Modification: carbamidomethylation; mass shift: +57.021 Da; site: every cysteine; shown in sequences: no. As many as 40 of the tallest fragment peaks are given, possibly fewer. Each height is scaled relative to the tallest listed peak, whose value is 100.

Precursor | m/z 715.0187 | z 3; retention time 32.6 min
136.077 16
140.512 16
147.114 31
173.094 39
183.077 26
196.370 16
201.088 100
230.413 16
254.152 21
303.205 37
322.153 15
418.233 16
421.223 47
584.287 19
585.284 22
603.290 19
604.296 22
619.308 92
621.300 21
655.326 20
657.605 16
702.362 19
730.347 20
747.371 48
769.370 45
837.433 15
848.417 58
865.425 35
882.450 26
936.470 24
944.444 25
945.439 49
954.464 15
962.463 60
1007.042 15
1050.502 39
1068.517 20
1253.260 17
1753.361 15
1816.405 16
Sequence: EAVPSHVYANLNTQSNDGVK
Match probability: 0.99
Formula: C91H143N27O33; Mass error: +0.1 ppm; Matched intensity: 77%; Order taken from the database: E1-A2, V3-H6, V7-A9, S15-N16, G18-V19
Peaks accounted for: 136.077 -> Imm-Y, 147.114 -> y1, 173.094 -> a2, 183.077 -> b2-H2O, 201.088 -> b2, 303.205 -> y3, 322.153 -> int. PSH, 418.233 -> y4, 421.223 -> int. VPSH, 584.287 -> int. PSHVY, 603.290 -> b6-H2O, 619.308 -> y6, 621.300 -> b6, 655.326 -> int. PSHVYA, 702.362 -> b7-H2O, 730.347 -> y7-NH3, 747.371 -> y7, 848.417 -> y8, 865.425 -> b8-H2O, 936.470 -> b9-H2O, 944.444 -> y9-H2O, 945.439 -> y9-NH3, 954.464 -> b9, 962.463 -> y9, 1050.502 -> b10-H2O, 1068.517 -> b10

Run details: The digest was prepared with trypsin. For these measurements the instrument was Orbitrap Exploris 480 and fragmentation was done by HCD.